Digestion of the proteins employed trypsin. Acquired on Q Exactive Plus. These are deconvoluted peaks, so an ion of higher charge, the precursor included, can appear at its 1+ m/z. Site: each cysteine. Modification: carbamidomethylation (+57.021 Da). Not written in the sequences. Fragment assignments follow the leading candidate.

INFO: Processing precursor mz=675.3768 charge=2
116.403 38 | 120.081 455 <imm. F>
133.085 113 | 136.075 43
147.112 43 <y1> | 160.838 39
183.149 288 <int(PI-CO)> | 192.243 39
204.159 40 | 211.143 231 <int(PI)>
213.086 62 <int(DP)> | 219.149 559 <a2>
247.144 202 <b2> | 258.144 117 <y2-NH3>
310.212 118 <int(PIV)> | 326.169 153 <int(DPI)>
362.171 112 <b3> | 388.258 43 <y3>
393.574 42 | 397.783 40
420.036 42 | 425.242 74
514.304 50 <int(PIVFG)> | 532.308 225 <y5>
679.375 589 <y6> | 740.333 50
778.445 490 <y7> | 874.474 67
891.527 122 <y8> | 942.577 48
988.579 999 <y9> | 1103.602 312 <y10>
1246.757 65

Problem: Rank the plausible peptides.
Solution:
1. VFDPIVFGSIQK, probability 99%

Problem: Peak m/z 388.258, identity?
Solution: The identity of the m/z 388.258 peak is y3: the last 3 residues (IQK), charge 1+.

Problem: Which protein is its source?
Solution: Type IX secretion system membrane protein, PorP/SprF family (SAMN05444388_101236, A0A1M5G4C5), residues 141 to 152.

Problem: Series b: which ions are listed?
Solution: b2 and b3.

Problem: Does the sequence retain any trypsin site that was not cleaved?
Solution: Zero.